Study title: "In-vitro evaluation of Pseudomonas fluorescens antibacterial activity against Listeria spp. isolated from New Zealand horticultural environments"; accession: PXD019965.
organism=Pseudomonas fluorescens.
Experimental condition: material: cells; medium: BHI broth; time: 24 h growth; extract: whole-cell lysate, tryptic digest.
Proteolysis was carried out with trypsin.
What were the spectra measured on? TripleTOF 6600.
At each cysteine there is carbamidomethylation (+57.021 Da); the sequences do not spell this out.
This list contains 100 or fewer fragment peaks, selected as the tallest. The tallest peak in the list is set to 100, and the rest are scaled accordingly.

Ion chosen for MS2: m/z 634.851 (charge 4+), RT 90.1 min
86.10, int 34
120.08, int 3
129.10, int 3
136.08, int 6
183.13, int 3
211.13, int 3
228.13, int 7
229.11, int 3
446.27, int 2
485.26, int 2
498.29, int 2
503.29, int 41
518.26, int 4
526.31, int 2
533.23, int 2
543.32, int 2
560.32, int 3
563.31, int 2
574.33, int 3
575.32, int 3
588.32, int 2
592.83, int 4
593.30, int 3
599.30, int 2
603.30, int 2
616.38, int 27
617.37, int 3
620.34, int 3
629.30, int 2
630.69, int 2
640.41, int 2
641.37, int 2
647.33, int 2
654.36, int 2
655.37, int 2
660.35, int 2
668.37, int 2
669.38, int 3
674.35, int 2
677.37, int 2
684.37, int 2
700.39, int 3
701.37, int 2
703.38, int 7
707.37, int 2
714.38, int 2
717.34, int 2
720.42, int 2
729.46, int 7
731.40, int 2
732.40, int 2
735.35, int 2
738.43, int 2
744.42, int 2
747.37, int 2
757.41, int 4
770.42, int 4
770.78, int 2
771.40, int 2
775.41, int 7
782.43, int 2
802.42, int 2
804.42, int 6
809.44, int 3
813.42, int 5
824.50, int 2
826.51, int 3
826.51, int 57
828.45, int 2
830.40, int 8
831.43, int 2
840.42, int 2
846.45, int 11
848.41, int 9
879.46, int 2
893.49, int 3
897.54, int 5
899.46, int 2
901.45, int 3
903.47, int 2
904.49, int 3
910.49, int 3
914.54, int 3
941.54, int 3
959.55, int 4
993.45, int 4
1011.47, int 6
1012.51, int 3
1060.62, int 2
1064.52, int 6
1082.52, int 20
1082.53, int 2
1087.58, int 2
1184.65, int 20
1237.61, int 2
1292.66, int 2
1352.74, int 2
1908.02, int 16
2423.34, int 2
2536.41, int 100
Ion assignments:
  560.32 y4
  775.41 y6 +SQ
  846.45 y7 +A
  959.55 y8 +I
  1087.58 y9 +Q
  1184.65 y10 +P
  592.83 y10²⁺
  757.41 y13²⁺ +DTL
  732.40 y19³⁺
  770.42 y20³⁺ +N
  2423.34 y21 +N
  228.13 b2 +LN
  526.31 b5 +NAL
  620.34 b11²⁺
  1352.74 b12 +L
  941.54 y8-H2O
  893.49 b8-NH3
  503.29 b9-H2O²⁺
  668.37 b12-NH3²⁺
  2536.41 prec
  86.10 L/I immonium
  136.08 Y immonium
What it could be:
1. LNNALKQQIDTLPQIASQYLHK (very high, 99%)
Calculated monoisotopic mass: 2535.3809 Da; Intensity explained: 45%; Bond coverage: 12 of 21; Observed mass: 2535.375 Da; Order taken from the database: A4-L5, K6-I9, D10-T11, S17-Q18, Y19-K22